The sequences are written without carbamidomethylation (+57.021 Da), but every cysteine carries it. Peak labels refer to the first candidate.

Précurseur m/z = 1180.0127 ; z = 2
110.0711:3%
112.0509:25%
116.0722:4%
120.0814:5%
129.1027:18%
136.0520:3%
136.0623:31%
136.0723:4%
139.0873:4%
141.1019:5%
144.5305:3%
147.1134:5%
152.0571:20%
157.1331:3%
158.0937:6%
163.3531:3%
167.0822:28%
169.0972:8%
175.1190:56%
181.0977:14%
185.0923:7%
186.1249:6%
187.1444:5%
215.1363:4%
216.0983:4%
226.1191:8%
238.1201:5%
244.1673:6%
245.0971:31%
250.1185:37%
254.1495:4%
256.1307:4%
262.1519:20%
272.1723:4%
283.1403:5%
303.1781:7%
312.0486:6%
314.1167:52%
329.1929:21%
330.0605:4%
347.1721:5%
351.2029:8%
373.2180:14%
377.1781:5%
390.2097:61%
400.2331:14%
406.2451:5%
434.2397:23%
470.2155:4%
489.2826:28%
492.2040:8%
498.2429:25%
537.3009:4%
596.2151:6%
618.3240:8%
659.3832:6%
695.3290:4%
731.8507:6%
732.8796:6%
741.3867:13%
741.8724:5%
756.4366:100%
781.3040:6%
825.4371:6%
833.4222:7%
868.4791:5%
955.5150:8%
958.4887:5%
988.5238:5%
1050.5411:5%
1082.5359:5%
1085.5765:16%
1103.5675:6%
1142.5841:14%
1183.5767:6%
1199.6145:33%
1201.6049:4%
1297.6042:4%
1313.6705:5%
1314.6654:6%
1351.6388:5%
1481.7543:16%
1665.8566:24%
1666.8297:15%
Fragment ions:
y1 175.1190
y2 303.1781
y3 390.2097
y4 489.2826
y6 659.3832
y7 756.4366
y12 1297.6042
b5 596.2151
y1-NH3 158.0937
y9-H3PO4 988.5238
y10-H3PO4 1085.5765
y12-H3PO4 1199.6145
y13-H3PO4 1313.6705
y15-H3PO4 1481.7543
y17-H3PO4 2+ 833.4222
b3-H3PO4 254.1495
b4-H3PO4 351.2029
b5-H3PO4 498.2429
a2 157.1331
int(PA-CO) 141.1019
int(PS-H2O) 167.0822
int(PA) 169.0972
int(PS) 185.0923
int(SQ) 216.0983
int(SPA-H2O) 238.1201
int(PM[Oxidation]) 245.0971
int(SPA) 256.1307
int(PAN) 283.1403
y13-H3PO4 isotope 1314.6654
Best candidate: AIS[Phospho]PM[Oxidation]PSPANGGPYS[Phospho]PGLVSQR, probability 98%
Theoretical neutral mass: 2358.0117 Da; Precursor error: -0.3 ppm; Matched intensity: 47%; Bonds covered: 8 of 21; Observed mass: 2358.011 Da

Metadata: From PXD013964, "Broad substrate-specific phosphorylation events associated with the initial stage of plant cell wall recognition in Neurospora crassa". This sample is of Neurospora crassa origin. The sample: strain: FGSC 2489; genotype: wild type; medium: Vogel's salts, pre-grown on 2% sucrose; treatment: no carbon; time: 1 hour; extract: IMAC phosphopeptide enrichment. Recorded on Q Exactive.